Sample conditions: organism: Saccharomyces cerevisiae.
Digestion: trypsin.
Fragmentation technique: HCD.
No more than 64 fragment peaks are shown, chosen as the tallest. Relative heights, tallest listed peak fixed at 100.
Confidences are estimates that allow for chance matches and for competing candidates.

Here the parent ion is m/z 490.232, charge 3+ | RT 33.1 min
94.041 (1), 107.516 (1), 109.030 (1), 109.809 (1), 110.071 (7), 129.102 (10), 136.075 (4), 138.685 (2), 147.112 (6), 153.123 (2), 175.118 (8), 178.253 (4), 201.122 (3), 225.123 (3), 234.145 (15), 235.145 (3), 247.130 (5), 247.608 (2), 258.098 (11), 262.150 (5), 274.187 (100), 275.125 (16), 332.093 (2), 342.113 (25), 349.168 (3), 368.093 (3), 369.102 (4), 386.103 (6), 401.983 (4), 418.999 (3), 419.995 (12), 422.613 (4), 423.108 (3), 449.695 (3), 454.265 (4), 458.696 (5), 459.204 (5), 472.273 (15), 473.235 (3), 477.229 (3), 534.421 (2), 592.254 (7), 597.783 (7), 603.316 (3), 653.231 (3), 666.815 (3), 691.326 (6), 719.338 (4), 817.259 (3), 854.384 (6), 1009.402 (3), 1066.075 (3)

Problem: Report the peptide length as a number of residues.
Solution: It has 12 residues.

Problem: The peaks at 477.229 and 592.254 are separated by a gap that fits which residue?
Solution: The step is 115.025; aspartate (D) has residue mass 115.027 and matches it.

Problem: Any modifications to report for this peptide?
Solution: No modification to report.

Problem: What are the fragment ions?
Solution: 147.11 -> y1 +K, 234.15 -> y2 +S, 349.17 -> y3 +D, 477.23 -> y4 +Q, 592.25 -> y5 +D, 691.33 -> y6 +V, 854.38 -> y7 +Y, 597.78 -> y10++ +PDK, 275.13 -> b2 +HH, 129.10 -> y1-H2O, 247.13 -> a2, 603.32 -> PDKYV internal, 110.07 -> Imm-H, 136.08 -> Imm-Y

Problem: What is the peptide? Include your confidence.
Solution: HHPDKYVDQDSK, near certain, 99%

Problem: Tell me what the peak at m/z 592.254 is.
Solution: The peak at m/z 592.254 comes from y5, that is, the last 5 residues (DQDSK), charge 1+.

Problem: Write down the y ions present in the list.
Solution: y1, y2, y3, y4, y5, y6, y7 and y10.